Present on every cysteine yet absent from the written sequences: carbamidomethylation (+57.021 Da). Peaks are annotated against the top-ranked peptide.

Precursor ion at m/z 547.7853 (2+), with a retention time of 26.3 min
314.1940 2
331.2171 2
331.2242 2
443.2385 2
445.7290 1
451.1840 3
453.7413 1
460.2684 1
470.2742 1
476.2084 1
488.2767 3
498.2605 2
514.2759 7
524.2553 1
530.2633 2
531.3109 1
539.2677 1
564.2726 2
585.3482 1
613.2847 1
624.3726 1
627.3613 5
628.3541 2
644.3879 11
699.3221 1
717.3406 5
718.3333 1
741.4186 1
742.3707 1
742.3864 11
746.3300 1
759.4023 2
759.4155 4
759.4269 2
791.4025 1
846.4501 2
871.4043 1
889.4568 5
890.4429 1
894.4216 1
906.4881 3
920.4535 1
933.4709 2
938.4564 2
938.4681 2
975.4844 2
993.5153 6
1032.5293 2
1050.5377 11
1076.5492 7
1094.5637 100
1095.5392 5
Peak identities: y2-NH3 = 314.19 | y2 = 331.22 | y3-NH3 = 443.24 | b4 = 451.18 | y7^2+ = 453.74 | y3 = 460.27 | int. LAER = 470.27 | y4-NH3 = 514.28 | y4 = 531.31 | prec-NH3^2+ = 539.27 | b5 = 564.27 | y5-NH3 = 627.36 | y5 = 644.39 | y6-H2O = 741.42 | y6-NH3 = 742.39 | b7-H2O = 746.33 | y6 = 759.42 | y7-NH3 = 889.46 | y7 = 906.49 | b8 = 920.45 | y8 = 993.52 | prec = 1094.56
Possible identities: {"TSFDLAERR": "99%"}
Theoretical neutral mass: 1093.5516 Da
Error: +4.0 ppm
Explained intensity: 71%
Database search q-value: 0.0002
Protein: Aspartate carbamoyltransferase (pyrB, A0A3M7TGF5)
Position in protein: 49-57
Order not shown by the fragments: none

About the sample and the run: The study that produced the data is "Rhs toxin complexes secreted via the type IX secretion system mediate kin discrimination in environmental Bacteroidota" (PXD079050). The sample analysed here came from Chryseobacterium nematophagum. The sample: material: culture supernatant (secreted proteins); time: overnight culture; extract: TCA precipitation. Cleavage enzyme: trypsin. Tandem mass spectra were obtained on timsTOF HT.